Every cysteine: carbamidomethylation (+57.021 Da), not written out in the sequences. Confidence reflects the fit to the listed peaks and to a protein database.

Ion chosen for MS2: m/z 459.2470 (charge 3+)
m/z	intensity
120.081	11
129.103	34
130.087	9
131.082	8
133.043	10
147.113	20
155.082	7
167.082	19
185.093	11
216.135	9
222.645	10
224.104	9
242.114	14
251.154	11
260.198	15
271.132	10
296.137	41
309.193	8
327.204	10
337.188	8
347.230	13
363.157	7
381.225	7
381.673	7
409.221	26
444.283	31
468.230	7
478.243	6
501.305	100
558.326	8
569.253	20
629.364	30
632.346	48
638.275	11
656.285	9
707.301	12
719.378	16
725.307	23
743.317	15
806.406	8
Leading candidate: EMGTLSKPGLQSK
Probability correct: 90%
Share of listed intensity explained: 16%; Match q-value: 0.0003; Organism: Arabidopsis thaliana; Neutral mass: 1374.719 Da; Order not fixed by the main ion series: E1-M2, G3-K7, P8-S12
Fragment assignments: 129.10 -> y1-H2O | 629.36 -> y6 | 147.11 -> y1 | 216.14 -> y2-H2O | 130.09 -> y1-NH3 | 558.33 -> y11²⁺
Probable co-eluting peptide: SAHICSSMGPSIK/3 at m/z 458.89, with 260.20 -> y2 | 296.14 -> b3 | 347.23 -> y3 | 409.22 -> b4 | 444.28 -> y4 | 501.31 -> y5 | 569.25 -> b5 | 632.35 -> y6 | 656.29 -> b6 | 719.38 -> y7 | 743.32 -> b7 | 806.41 -> y8

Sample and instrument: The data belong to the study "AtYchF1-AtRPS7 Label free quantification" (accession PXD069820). The sample under study is from Arabidopsis thaliana. Protein digestion was performed with trypsin. The instrument in this experiment was Orbitrap Fusion Lumos; ions were fragmented by HCD.